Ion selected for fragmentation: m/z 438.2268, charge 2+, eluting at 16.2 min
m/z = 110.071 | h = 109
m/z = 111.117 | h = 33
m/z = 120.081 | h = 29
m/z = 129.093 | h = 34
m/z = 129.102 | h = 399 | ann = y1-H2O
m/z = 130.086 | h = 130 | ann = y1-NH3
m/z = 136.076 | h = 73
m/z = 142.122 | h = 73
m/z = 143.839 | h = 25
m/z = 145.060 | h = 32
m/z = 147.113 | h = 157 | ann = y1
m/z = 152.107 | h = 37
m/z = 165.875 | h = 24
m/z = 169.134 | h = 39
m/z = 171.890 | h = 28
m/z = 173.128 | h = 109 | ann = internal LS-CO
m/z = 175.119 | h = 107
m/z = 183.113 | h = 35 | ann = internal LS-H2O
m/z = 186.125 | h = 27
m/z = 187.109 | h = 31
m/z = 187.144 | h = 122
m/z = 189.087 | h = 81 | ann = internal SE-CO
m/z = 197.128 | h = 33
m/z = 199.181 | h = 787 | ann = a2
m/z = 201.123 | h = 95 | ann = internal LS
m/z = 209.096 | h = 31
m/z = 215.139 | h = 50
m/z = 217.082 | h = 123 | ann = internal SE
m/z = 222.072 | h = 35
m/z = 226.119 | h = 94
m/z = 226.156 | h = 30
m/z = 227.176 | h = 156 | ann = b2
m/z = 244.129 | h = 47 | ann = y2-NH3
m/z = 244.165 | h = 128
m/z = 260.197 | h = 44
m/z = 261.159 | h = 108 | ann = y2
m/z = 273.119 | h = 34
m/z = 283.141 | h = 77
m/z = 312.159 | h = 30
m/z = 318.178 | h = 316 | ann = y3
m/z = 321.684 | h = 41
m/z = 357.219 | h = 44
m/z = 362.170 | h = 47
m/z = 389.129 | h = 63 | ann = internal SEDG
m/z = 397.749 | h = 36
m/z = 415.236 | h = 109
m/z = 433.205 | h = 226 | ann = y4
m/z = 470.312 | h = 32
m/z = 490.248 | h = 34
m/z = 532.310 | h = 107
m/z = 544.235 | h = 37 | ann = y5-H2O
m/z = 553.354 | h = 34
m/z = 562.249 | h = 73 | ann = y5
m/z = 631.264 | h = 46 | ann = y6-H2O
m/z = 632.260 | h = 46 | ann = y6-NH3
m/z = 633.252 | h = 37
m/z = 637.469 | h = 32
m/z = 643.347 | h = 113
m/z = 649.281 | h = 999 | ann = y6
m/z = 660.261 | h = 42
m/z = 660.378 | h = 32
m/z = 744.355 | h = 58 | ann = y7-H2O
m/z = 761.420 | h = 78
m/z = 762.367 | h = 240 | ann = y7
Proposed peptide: LLSEDGNK
Estimated confidence: firm, 99%
Also possible: none
Mods: none
Molecular formula: C36H62N10O15
Theoretical neutral mass: 874.4396 Da
Precursor mass error: -0.6 ppm
Matched intensity: 66%
Bonds covered: 7 of 7
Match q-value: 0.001
Protein: 26S proteasome non-ATPase regulatory subunit 2 (Rpn1, Q9VW54)
Protein positions: 386-393
Taxon: Drosophila melanogaster

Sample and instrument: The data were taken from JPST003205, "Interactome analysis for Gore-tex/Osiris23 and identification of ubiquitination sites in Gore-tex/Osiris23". Sample organism: Drosophila melanogaster. The sample: strain: Schneider 2 (S2) cells; material: cultured cells; medium: Sf-900II serum-free medium. Proteins were subjected to digestion with trypsin.